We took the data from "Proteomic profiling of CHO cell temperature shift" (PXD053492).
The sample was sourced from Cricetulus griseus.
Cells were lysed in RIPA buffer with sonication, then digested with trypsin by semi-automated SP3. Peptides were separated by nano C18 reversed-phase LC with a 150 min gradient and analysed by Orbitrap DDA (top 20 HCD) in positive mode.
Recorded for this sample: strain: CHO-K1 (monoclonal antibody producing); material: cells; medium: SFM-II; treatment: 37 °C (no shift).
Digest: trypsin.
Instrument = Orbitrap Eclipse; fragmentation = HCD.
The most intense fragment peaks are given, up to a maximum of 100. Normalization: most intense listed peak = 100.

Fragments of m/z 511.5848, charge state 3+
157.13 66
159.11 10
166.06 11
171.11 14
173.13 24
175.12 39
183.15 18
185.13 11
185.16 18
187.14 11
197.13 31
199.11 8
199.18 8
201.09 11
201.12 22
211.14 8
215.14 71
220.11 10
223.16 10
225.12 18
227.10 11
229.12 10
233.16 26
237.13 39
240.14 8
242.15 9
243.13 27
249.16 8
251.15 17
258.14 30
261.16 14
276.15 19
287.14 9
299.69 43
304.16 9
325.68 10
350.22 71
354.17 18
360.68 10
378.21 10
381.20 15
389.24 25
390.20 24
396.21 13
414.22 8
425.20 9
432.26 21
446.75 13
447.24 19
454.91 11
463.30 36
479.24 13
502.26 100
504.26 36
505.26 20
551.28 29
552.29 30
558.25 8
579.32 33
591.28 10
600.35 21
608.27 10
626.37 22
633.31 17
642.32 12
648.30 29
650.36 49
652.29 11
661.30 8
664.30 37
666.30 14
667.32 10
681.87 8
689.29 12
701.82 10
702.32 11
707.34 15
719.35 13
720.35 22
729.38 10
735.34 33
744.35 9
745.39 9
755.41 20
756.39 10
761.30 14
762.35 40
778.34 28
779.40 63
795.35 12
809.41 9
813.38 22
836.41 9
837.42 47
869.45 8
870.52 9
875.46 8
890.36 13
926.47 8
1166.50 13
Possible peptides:
1. IVHLYENC[Carbamidomethyl]DLEK (0.99)
Modifications: carbamidomethylation on C8 | Elemental formula: C67H105N17O22S | Precursor error: -1.0 ppm | Explained intensity: 21% | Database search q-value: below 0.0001 | Order not shown by the fragments: I1-H3, E11-K12
Fragment ions:
350.22,b3
664.30,y5
504.26,y4
463.30,b4
258.14,y2-H2O
778.34,y6
389.24,y3
626.37,b5
755.41,b6
276.15,y2
185.16,a2
1166.50,y9-NH3
890.36,y7-NH3
702.32,y11-NH3(2+) M+1
652.29,y10-NH3(2+)
701.82,y11-NH3(2+)
378.21,b6(2+)
869.45,b7
414.22,internal HLY